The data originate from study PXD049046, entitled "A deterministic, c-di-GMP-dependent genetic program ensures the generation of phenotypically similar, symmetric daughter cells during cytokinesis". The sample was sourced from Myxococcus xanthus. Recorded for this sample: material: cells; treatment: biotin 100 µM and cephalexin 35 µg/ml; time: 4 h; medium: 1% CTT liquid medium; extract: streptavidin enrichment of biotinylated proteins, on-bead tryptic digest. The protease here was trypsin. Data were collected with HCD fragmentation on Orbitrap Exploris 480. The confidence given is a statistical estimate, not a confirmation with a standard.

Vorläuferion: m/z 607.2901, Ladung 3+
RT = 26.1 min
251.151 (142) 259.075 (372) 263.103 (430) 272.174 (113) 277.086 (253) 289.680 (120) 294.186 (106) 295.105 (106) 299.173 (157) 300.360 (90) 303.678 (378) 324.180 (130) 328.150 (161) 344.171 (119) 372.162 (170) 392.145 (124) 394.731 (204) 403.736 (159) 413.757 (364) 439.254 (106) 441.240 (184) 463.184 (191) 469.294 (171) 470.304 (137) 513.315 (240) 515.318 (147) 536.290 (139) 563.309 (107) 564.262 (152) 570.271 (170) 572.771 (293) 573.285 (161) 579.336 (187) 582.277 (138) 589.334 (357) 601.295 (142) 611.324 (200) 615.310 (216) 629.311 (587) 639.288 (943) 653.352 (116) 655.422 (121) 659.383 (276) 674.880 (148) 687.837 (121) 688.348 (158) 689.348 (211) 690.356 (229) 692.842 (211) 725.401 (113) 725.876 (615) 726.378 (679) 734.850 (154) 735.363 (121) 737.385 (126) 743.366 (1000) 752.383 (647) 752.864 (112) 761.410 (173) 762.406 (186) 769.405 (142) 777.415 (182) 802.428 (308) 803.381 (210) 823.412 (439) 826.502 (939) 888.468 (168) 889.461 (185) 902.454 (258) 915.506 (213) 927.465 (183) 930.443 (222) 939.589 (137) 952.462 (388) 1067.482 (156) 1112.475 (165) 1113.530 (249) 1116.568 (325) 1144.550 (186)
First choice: TPELEKAC[+57.0215]SQLIDMAN
Assignment confidence: favoured
Observed mass: 1818.848 Da
Assignments: b3 = 328.15; b4 = 441.24; b10-NH3^2 = 564.26; b5 = 570.27; b10^2 = 572.77; parent-H2O^3 = 601.30; b11^2 = 629.31; b13-NH3^2 = 734.85; b13^2 = 743.37; b7-NH3 = 752.38; b7 = 769.41; b10 = 1144.55